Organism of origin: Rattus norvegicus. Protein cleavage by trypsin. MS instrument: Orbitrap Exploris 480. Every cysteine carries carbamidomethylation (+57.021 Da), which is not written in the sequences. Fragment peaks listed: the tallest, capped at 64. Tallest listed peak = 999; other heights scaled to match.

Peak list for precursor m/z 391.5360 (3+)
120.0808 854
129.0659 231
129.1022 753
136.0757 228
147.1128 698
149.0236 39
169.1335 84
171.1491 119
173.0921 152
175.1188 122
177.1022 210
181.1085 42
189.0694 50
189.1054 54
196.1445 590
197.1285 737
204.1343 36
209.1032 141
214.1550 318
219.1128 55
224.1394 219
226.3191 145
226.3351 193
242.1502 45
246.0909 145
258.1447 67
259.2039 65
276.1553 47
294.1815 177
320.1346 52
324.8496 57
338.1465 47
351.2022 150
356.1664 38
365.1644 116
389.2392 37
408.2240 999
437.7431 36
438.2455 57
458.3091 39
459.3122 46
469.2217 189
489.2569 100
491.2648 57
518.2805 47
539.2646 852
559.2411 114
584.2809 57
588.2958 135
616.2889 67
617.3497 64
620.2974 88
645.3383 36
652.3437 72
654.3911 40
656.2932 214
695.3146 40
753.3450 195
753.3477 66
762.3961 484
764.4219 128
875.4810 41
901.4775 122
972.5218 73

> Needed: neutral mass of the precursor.
Neutral mass = 3 × (m/z − 1.00728) = 1171.586 Da.

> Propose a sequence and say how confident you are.
AEAHFVELEK, confident, 99%

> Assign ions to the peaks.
[(147.1128, "y1 +K"), (276.1553, "y2 +E"), (389.2392, "y3 +L"), (518.2805, "y4 +E"), (617.3497, "y5 +V"), (764.4219, "y6 +F"), (901.4775, "y7 +H"), (972.5218, "y8 +A"), (129.1022, "y1-H2O"), (258.1447, "y2-H2O"), (173.0921, "a2"), (120.0808, "imm. F")]
Probably co-isolated: QIMGGFK, charge 2, m/z 390.71; its peaks: b2 242.1502, y2 294.1815, y3 351.2022, y4 408.2240, y5 539.2646, y6 652.3437